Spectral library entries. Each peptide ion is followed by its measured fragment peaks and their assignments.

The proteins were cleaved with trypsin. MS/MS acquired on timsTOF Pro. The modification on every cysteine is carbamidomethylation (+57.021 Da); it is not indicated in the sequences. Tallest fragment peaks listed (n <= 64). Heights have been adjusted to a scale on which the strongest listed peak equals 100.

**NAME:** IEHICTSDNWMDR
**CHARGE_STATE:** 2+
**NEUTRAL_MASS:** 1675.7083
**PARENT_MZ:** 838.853
ProductMz	rel. int.	assignment
264.172	19
334.180	19
369.115	21
378.166	14
380.189	53	b3
413.116	16
444.105	18
465.272	20
470.252	24
472.115	14
487.228	16
493.271	41	b4
507.785	16
508.748	43
521.116	22
625.305	21	a5
633.943	15
648.276	23
653.300	39	b5
663.199	17
664.353	30
670.676	18
693.257	20
707.755	15
717.789	100	y11++
718.310	18
721.304	27	y5
722.605	18
728.358	15
745.419	14
750.772	16
752.666	20
754.347	28	b6
767.252	18
781.461	17
782.315	24	y12++
784.340	19
808.812	18
819.390	18
819.929	14
822.375	84
822.397	20
825.309	23
826.377	16
829.798	35
829.834	18
829.861	18
829.893	15
830.923	16
835.352	15
836.321	27	y6
840.470	32
840.812	58
843.894	16
845.007	16
859.468	28
919.429	15
937.446	24
1025.411	39
1184.433	74	y9
1212.438	15
1297.494	15
1436.662	22
1437.681	29
Estimated confidence: very high, 99%

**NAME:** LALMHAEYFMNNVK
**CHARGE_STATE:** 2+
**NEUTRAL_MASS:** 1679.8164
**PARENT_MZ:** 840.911
ProductMz	rel. int.	assignment
246.177	23	y2
298.206	41	b3
366.146	37
383.189	19
403.175	25
454.216	28
464.222	21
474.261	29	y4
490.303	24
511.206	22
539.306	27
543.247	32
566.317	31	b5
567.299	34
583.261	25
590.820	29
606.306	18
616.280	36
623.767	20
626.786	51
626.799	20	y10++
627.278	34
631.259	22
635.643	25
637.330	24	b6
638.363	39
675.290	18
685.279	21
688.842	25
692.304	20	y11++
693.304	37
693.316	22
709.802	20	b12-NH3++
711.810	30
718.310	28	b12++
718.824	37
732.341	24
738.389	19	a7
748.848	49	y12++
749.339	38
750.999	25
766.378	56	b7
779.301	26
784.371	57	y13++
784.862	22
803.753	19
813.483	19
823.376	29
832.395	46	p-NH3++
832.878	22
834.408	18
842.820	28
903.459	19
904.443	27
915.421	28	y7
916.442	29
929.442	100	b8
931.449	19
1006.518	24
1044.465	33	y8
1115.485	34
1115.513	66	y9
1189.583	21
1322.573	21
Estimated confidence: very high, 99%